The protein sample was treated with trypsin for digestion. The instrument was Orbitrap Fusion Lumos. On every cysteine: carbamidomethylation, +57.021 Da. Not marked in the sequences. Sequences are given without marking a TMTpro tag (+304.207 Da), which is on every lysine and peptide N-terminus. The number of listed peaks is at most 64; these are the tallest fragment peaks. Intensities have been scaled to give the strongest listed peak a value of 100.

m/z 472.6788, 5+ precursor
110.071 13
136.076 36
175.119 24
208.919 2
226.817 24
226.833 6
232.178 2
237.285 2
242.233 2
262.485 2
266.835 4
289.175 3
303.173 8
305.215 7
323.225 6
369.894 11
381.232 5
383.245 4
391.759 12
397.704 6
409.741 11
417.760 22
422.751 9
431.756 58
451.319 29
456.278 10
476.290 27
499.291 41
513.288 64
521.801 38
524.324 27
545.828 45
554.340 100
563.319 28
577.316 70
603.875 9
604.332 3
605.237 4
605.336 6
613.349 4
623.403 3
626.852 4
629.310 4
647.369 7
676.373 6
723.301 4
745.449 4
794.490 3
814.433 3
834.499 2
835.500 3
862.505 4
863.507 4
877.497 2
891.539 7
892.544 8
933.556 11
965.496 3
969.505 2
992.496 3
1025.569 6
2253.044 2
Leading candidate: RVGGSTYQVPVEVRPVRR
Estimated probability: 0.90
Intensity explained: 55%
Backbone bonds with an ion: 8 of 17
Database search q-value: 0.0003
Observed mass: 2358.358 Da
Residues whose order the peaks leave open: R1-S5, P10-V11, V13-R17
Fragment annotation:
554.340  y9++
577.316  b8++
513.288  b7++
431.756  b6++
545.828  y9-NH3++
136.076  imm(Y)
175.119  y1+
391.759  y6++
369.894  y9+++
456.278  y7++
422.751  b6-H2O++
603.875  y10++
305.215  cleaved tag
1025.569  b7+
381.232  b5++
383.245  y6-NH3++
863.507  b6+ iso1
862.505  b6+
626.852  b9++